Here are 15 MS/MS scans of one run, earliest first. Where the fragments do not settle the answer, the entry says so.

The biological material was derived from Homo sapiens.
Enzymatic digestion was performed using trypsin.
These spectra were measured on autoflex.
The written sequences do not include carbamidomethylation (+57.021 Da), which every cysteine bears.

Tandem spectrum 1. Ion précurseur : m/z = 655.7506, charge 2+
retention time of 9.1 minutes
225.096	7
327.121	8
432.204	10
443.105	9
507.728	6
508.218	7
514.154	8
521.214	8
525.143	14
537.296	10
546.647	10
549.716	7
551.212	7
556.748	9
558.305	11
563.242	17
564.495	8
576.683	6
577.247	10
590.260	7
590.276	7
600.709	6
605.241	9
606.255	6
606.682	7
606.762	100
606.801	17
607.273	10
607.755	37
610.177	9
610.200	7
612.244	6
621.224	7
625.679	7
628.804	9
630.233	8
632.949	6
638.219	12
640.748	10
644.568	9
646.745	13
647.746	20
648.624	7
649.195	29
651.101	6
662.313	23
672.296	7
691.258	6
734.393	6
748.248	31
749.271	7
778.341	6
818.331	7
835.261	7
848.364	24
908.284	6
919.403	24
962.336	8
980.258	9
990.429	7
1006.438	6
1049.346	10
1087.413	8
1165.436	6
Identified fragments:
y5	563.242
y6	662.313
y8	848.364
y9	919.403
y10	1006.438
b6	649.195
b7	748.248
b10	1049.346
b6-H3PO4	551.212
precursor-H3PO4²⁺	606.762
precursor-H2O²⁺	646.745
Best hit: S[Phospho]HSAGEVGEDSR
Posterior probability: 0.55
Could also be: SHS[Phospho]AGEVGEDSR, 0.40
Localization is not certain.
Observed mass: 1309.487 Da

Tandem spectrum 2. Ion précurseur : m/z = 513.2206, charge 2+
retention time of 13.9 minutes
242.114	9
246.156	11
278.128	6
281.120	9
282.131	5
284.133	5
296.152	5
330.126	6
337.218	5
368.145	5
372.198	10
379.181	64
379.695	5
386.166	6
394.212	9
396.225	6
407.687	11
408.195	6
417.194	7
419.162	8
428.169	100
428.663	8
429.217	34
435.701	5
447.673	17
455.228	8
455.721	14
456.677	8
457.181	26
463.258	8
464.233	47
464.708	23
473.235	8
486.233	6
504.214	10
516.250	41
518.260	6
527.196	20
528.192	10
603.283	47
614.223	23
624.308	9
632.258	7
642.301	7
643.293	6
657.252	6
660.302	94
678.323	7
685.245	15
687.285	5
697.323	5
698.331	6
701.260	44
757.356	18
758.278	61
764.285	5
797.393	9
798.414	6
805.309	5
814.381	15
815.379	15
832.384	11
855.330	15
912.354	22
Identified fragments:
y2	246.156
y5	527.196
y6	614.223
y7	701.260
y8	758.278
y9	855.330
y9²⁺	428.169
y10	912.354
y10²⁺	456.677
y4-H3PO4	372.198
y5-H3PO4	429.217
y6-H3PO4	516.250
y7-H3PO4	603.283
y8-H3PO4	660.302
y9-H3PO4	757.356
y9-H3PO4²⁺	379.181
y9-H2O²⁺	419.162
y10-H3PO4	814.381
y10-H3PO4²⁺	407.687
y10-H2O²⁺	447.673
b5-H2O	394.212
precursor-H3PO4²⁺	464.233
precursor-H2O²⁺	504.214
internal-PGS	242.114
internal-PGSSG	386.166
y10-H3PO4+i	815.379
Best hit: LGPGSSGGS[Phospho]AR
Posterior probability: 0.99
Could also be: none
Chemical formula: C37H65N14O18P
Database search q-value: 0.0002
Observed mass: 1024.427 Da
Order taken from the database: G7-S9, A10-R11

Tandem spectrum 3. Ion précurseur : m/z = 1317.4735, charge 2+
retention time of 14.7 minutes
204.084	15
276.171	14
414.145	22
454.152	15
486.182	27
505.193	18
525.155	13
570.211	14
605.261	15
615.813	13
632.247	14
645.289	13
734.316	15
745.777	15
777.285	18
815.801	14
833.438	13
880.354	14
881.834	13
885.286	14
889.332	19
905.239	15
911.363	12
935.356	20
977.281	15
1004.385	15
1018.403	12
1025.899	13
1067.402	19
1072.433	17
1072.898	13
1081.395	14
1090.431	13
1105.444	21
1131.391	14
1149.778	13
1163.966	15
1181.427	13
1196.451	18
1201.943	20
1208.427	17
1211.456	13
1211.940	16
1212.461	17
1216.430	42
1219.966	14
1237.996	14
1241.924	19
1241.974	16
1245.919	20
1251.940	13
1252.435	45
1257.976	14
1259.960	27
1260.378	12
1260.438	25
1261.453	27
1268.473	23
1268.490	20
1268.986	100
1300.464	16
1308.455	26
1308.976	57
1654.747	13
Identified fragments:
y6	632.247
y23²⁺	1201.943
b12	1105.444
b24²⁺	1216.430
b25²⁺	1259.960
y5-H2O	486.182
y24-H3PO4²⁺	1196.451
precursor-H3PO4²⁺	1268.490
precursor-H2O²⁺	1308.455
precursor-NH3²⁺	1308.976
Best hit: GSSGSGPDHDHAGQGTES[Phospho]EEQEGDSP
Posterior probability: 0.30
Could also be: GSSGSGPDHDHAGQGT[Phospho]ESEEQEGDSP, 0.15; GSSGSGPDHDHAGQGTESEEQEGDS[Phospho]P, 0.10
Localization is not certain.
Observed mass: 2632.932 Da

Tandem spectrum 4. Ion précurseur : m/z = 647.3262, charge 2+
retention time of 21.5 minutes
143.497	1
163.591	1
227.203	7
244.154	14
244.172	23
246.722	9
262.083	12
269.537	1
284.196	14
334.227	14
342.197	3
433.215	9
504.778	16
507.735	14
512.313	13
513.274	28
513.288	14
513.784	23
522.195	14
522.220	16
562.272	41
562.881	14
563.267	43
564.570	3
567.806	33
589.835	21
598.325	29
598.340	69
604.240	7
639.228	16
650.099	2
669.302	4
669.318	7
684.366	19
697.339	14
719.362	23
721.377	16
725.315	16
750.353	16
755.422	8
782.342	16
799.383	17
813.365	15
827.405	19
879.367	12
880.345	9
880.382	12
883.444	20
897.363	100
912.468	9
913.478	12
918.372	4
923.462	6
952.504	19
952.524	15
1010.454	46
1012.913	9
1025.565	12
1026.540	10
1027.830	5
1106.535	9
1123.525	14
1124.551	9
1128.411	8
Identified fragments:
y6	782.342
y7	897.363
y8	1010.454
y9	1123.525
y9²⁺	562.272
b3	284.196
b5	512.313
b7	755.422
y4-NH3	522.195
y6-H3PO4	684.366
y7-H3PO4	799.383
y7-H2O	879.367
y7-NH3	880.345
y8-H3PO4	912.468
y9-H3PO4	1025.565
y9-H3PO4²⁺	513.288
b9-H3PO4	952.504
precursor-H3PO4²⁺	598.340
Best hit: AVLIDKDQS[Phospho]PK
Posterior probability: 0.99
Could also be: none
Chemical formula: C53H93N14O21P
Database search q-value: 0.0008
Observed mass: 1292.638 Da
Order taken from the database: A1-V2, K6-D7, Q8-K11

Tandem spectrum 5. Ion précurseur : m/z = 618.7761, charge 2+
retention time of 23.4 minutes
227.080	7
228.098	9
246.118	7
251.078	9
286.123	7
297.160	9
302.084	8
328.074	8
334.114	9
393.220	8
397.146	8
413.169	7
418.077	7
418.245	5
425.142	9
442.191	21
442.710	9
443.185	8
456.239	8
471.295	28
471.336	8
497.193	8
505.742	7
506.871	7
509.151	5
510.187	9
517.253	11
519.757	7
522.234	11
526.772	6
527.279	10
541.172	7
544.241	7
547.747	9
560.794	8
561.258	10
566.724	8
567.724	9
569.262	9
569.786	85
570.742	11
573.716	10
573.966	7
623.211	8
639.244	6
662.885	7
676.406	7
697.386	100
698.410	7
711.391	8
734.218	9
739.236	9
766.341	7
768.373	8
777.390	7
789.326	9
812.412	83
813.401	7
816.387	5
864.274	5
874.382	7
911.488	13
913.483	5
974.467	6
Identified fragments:
y4	471.295
y6	697.386
y7	812.412
y8	911.488
y8²⁺	456.239
b4	425.142
y10-NH3²⁺	526.772
b3-H3PO4	228.098
b5-H3PO4	442.191
a4	397.146
precursor-H3PO4²⁺	569.786
Best hit: S[Phospho]SAVDPEPQVK
Posterior probability: 0.45
Could also be: SS[Phospho]AVDPEPQVK, 0.40
Localization is not certain.
Observed mass: 1235.538 Da

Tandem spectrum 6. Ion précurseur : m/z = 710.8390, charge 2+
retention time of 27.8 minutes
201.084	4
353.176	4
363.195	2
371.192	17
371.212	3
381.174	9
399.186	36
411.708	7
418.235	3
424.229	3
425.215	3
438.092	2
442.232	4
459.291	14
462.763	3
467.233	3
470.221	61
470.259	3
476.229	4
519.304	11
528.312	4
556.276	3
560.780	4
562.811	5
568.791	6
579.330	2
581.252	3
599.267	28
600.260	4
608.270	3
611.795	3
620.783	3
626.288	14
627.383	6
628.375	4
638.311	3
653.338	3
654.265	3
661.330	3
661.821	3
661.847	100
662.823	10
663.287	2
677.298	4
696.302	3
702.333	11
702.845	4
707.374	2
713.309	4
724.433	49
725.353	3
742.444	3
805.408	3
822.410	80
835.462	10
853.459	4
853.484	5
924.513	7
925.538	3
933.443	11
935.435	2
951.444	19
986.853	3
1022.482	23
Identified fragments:
y4	459.291
y5	626.288
y6	725.353
y7	822.410
y7²⁺	411.708
y8	951.444
y8²⁺	476.229
y9	1022.482
b4	399.186
b5	470.221
b6	599.267
y5-H3PO4	528.312
y6-H3PO4	627.383
y7-H3PO4	724.433
y8-H2O	933.443
y9-H3PO4	924.513
y9-H3PO4²⁺	462.763
y10-H3PO4²⁺	519.304
b4-H2O	381.174
b6-H2O	581.252
a4	371.192
precursor-H3PO4²⁺	661.847
Best hit: [Gln->pyro-Glu]-QSSLAEPVS[Phospho]PSKK
Posterior probability: 0.98
Could also be: none
Chemical formula: C58H98N15O24P
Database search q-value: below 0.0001
Observed mass: 1419.663 Da
Order taken from the database: Q1-L4, P10-K13

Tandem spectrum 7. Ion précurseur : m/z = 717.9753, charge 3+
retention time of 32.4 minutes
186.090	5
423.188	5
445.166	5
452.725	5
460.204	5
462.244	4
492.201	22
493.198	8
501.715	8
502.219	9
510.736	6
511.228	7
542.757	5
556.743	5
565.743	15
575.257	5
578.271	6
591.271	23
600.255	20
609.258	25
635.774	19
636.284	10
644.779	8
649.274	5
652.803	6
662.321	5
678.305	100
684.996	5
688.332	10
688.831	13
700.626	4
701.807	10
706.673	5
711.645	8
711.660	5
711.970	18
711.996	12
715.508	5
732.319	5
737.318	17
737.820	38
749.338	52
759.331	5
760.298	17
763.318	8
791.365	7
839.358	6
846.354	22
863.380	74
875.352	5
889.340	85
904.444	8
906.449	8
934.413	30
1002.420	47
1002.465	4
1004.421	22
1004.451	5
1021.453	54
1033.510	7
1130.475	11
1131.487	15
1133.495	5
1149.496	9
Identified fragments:
y4	492.201
y5	591.271
y6	678.305
y7	749.338
y8	863.380
y9	934.413
y10	1021.453
y10²⁺	511.228
y11	1149.496
y11²⁺	575.257
b6	760.298
b7	889.340
b8	1002.420
b8²⁺	501.715
b9	1130.475
b9²⁺	565.743
b10²⁺	609.258
b11²⁺	644.779
b12²⁺	701.807
b13²⁺	737.318
y7-NH3	732.319
y8-NH3	846.354
y8-H2O²⁺	423.188
y10-NH3	1004.421
y10-H2O²⁺	502.219
y11-H2O	1131.487
b6-H3PO4	662.321
b7-H3PO4	791.365
b8-H3PO4	904.444
b8-H3PO4²⁺	452.725
b8-NH3²⁺	493.198
b9-H2O²⁺	556.743
b10-H2O²⁺	600.255
b11-H2O²⁺	635.774
b12-H3PO4²⁺	652.803
b13-H3PO4²⁺	688.332
precursor-H3PO4³⁺	684.996
precursor-H2O³⁺	711.645
precursor-NH3³⁺	711.970
b13-H3PO4²⁺+i	688.831
b13²⁺+i	737.820
Best hit: IHVS[Phospho]DQELQSANASVDDSR as its M+1 isotope
Posterior probability: 0.90
Could also be: none
Chemical formula: C83H136N27O38P
Observed mass: 2150.904 Da (M+1 peak)
Order taken from the database: I1-Q6, D16-R19

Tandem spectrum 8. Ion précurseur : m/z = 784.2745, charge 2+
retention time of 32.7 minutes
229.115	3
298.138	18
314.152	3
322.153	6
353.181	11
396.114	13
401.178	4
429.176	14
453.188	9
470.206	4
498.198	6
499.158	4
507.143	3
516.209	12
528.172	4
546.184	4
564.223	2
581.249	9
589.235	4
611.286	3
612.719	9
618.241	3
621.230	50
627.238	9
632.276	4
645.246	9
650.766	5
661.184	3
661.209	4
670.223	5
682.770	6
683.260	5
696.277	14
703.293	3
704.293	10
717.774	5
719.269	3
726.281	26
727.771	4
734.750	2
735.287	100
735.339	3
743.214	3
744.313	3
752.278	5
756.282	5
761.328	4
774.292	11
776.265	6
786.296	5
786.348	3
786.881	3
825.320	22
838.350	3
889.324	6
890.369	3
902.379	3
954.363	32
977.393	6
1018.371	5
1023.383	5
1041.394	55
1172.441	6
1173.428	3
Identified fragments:
y2	322.153
y3	453.188
y4	581.249
y5	696.277
y6	825.320
y7	954.363
y8	1041.394
y9	1172.441
y10²⁺	670.223
b2	229.115
b3	396.114
y4-NH3	564.223
y5-CH4SO	632.276
y7-CH4SO	890.369
y8-CH4SO	977.393
y8-H2O	1023.383
y10-H3PO4²⁺	621.230
y10-H2O²⁺	661.209
b3-H3PO4	298.138
b4-H3PO4	429.176
b5-H3PO4	516.209
b6-H3PO4	645.246
b7-H3PO4	774.292
b8-H3PO4	889.324
precursor-H3PO4²⁺	735.287
precursor-CH4SO²⁺	752.278
internal-LS[Phospho]MS	499.158
Best hit: DLS[Phospho]MSEEDQMM[Oxidation]R
Posterior probability: 0.90
Could also be: DLS[Phospho]MSEEDQM[Oxidation]MR, 0.05
Localization is not certain.
Chemical formula: C56H95N16O28PS3
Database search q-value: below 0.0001
Observed mass: 1566.534 Da
Order taken from the database: D1-L2, M11-R12

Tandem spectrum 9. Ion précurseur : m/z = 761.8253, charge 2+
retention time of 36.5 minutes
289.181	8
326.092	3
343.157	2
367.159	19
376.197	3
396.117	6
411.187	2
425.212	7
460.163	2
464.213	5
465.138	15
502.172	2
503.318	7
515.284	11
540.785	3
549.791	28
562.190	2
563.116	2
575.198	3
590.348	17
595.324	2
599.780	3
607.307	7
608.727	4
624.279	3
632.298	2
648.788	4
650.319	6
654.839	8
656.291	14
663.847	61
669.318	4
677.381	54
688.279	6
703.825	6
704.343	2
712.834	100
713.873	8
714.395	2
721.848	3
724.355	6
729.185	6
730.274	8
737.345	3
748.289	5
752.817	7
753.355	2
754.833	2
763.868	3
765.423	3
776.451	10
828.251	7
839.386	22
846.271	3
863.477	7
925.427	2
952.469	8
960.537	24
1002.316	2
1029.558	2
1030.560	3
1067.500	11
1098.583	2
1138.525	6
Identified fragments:
y5	503.318
y6	590.348
y7	677.381
y8	776.451
y9	863.477
y10	960.537
b3	396.117
b4	563.116
b7	846.271
y11-H3PO4	1029.558
y11-H3PO4²⁺	515.284
y13-H3PO4²⁺	656.291
b4-H3PO4	465.138
b5-H3PO4	562.190
b6-H2O	729.185
b7-H3PO4	748.289
b7-H2O	828.251
b9-H2O	1002.316
precursor-H3PO4²⁺	712.834
precursor-H2O²⁺	752.817
Best hit: LDS[Phospho]S[Phospho]PSVSSTLAAK
Posterior probability: 0.99
Could also be: none
Chemical formula: C57H101N15O29P2
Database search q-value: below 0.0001
Observed mass: 1521.636 Da
Order taken from the database: L1-S3, T10-K14

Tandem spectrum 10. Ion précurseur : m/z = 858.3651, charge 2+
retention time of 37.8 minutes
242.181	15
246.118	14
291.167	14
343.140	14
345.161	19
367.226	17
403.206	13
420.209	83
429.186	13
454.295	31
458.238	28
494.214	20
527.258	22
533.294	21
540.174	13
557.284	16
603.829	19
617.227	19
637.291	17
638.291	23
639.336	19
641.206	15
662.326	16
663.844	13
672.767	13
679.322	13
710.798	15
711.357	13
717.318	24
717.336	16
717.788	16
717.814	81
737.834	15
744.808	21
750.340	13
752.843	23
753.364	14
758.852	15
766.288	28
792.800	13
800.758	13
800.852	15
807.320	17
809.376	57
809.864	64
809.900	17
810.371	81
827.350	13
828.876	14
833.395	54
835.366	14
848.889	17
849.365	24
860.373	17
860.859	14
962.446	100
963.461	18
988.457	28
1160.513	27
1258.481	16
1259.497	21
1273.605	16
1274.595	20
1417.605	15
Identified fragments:
y3	291.167
y4	420.209
y5	533.294
y6	662.326
y8	833.395
y9	962.446
y11	1258.481
y13²⁺	766.288
b3	345.161
b4	458.238
y11-H3PO4	1160.513
y12-H3PO4	1273.605
y12-H3PO4²⁺	637.291
y13-H3PO4²⁺	717.318
y14-H3PO4²⁺	752.843
b5-H3PO4	527.258
precursor-H3PO4²⁺	809.376
precursor-H2O²⁺	849.365
Best hit: LACLS[Phospho]EEGNEIESGK
Posterior probability: 0.99
Could also be: none
Chemical formula: C66H111N18O31PS
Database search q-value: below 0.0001
Observed mass: 1714.716 Da
Order taken from the database: L1-A2, S5-E6, G8-N9, S13-K15

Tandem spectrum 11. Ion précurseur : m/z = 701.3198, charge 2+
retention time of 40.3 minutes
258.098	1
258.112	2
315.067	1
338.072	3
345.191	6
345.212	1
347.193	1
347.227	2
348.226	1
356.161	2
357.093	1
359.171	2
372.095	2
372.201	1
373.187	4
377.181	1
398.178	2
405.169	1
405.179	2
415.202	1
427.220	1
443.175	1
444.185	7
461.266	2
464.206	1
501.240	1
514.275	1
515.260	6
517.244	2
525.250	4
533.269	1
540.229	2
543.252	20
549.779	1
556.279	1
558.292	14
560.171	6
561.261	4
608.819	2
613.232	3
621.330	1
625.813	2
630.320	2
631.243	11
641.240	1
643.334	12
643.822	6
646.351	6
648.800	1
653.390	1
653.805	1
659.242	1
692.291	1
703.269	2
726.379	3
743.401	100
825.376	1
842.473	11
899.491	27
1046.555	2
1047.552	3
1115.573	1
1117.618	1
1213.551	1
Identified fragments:
y3	347.227
y4	461.266
y6	646.351
y7	743.401
y7²⁺	372.201
y8	842.473
y9	899.491
y10	1046.555
y11	1213.551
b5	560.171
b6	659.242
y7-NH3	726.379
y10-NH3²⁺	515.260
y11-H3PO4	1115.573
y11-H3PO4²⁺	558.292
y12-H3PO4²⁺	608.819
y12-H2O²⁺	648.800
b3-H3PO4	258.112
b3-H2O	338.072
b4-H3PO4	405.179
b6-H3PO4	561.261
b6-H2O	641.240
a6	631.243
internal-S[Phospho]FG	372.095
Best hit: STS[Phospho]FGVPNANSIK
Posterior probability: 0.98
Could also be: none
Chemical formula: C57H93N16O23P
Observed mass: 1400.625 Da
Order taken from the database: S1-T2, N8-A9, S11-K13

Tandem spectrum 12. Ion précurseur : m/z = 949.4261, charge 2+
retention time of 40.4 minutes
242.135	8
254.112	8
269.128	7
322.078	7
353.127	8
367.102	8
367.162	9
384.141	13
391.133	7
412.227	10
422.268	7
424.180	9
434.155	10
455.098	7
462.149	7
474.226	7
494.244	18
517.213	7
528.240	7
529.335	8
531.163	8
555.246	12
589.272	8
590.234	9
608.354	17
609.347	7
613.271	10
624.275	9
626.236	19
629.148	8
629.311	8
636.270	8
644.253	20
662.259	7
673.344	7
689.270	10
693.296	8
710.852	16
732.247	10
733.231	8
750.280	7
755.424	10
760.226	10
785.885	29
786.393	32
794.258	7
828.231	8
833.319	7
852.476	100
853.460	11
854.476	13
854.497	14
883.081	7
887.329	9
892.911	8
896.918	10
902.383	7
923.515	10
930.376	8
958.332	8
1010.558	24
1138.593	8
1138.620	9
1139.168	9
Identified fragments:
y5	529.335
y7	755.424
y8	852.476
y9	923.515
y10	1010.558
y11	1138.620
b6	760.226
b4-H3PO4	462.149
b5-H2O	629.148
b6-H3PO4	662.259
a6	732.247
Best hit: T[Phospho]SMCSIQSAPPEPATLK
Posterior probability: 0.35
Could also be: TSMCS[Phospho]IQSAPPEPATLK, 0.30; TS[Phospho]MCSIQSAPPEPATLK, 0.25
Localization is not certain.
Observed mass: 1896.838 Da

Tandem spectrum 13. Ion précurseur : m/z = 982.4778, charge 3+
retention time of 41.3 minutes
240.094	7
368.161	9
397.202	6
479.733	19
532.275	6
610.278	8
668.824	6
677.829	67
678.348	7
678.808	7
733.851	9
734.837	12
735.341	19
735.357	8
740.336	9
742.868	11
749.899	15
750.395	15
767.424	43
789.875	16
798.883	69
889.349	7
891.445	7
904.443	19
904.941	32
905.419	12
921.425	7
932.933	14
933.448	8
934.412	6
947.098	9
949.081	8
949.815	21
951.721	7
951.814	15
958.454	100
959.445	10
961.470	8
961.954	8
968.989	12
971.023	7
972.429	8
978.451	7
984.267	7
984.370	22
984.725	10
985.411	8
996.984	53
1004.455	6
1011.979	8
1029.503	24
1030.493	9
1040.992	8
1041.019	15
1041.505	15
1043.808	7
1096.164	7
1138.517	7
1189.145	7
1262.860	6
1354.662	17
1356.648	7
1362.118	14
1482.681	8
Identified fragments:
y7	767.424
y8	934.412
y13²⁺	742.868
y16²⁺	904.443
b2	240.094
b3	368.161
b5	610.278
b10	1138.517
b24²⁺	1356.648
y7-NH3	750.395
y13-H2O²⁺	733.851
y14-NH3²⁺	798.883
b19-H3PO4²⁺	1041.019
precursor-H3PO4³⁺	949.815
y16²⁺+i	904.941
Best hit: [Gln->pyro-Glu]-QQQLEEEAAKPPEPEKPVS[Phospho]PPPIESK
Posterior probability: 0.90
Could also be: none
Chemical formula: C127H202N31O47P
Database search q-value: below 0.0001
Observed mass: 2944.412 Da
Order taken from the database: Q1-Q2, L4-E5, E6-K10, P11-E13, P14-V18, P20-E24, S25-K26

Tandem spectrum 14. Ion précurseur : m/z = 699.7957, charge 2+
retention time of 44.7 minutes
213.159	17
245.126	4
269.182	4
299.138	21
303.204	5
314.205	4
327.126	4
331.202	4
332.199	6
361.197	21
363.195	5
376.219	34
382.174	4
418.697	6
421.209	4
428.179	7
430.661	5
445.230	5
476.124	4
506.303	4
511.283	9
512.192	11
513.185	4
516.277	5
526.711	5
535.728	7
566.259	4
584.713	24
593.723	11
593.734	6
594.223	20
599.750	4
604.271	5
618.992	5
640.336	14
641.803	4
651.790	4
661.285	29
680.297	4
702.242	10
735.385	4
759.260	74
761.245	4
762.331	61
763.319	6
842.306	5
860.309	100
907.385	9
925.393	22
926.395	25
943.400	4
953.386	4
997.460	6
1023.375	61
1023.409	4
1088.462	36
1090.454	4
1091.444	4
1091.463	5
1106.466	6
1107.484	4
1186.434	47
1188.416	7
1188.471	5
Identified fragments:
y2	361.197
y4	702.242
y5	759.260
y6	860.309
y6²⁺	430.661
y7	1023.375
y7²⁺	512.192
y8	1186.434
y8²⁺	593.723
b2	213.159
b3	376.219
b5	640.336
y4-H3PO4	604.271
y5-H3PO4	661.285
y6-H3PO4	762.331
y6-H2O	842.306
y7-H3PO4	925.393
y8-H3PO4	1088.462
y8-H2O²⁺	584.713
internal-YYT	428.179
y7-H3PO4+i	926.395
Best hit: LVYYTGCT[Phospho]WR
Posterior probability: 0.99
Could also be: none
Chemical formula: C61H88N15O19PS
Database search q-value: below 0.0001
Observed mass: 1397.577 Da
Order taken from the database: L1-V2, C7-T8, W9-R10

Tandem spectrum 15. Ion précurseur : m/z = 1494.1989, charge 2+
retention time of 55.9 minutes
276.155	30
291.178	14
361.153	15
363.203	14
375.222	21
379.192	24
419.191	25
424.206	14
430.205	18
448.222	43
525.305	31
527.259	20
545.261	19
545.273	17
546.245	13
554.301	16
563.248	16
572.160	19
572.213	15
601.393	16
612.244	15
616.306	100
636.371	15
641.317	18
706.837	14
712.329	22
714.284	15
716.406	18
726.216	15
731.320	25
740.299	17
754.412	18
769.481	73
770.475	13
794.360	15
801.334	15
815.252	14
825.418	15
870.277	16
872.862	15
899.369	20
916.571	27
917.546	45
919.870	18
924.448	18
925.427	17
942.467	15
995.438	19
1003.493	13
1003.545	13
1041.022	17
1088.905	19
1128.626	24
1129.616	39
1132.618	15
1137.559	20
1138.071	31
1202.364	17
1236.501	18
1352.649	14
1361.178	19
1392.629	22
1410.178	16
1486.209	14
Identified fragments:
y2	276.155
y3	375.222
y5	601.393
y7	769.481
y10	1128.626
y23²⁺	1137.559
b4	363.203
b7	714.284
y28-H3PO4²⁺	1361.178
b7-H3PO4	616.306
y23²⁺+i	1138.071
Best hit: APPPPSS[Phospho]PPPGGAPDGSEPSPDFPALLVEK
Posterior probability: 0.50
Could also be: APPPPSSPPPGGAPDGSEPS[Phospho]PDFPALLVEK, 0.25; APPPPS[Phospho]SPPPGGAPDGSEPSPDFPALLVEK, 0.10
Localization is not certain.
Observed mass: 2986.383 Da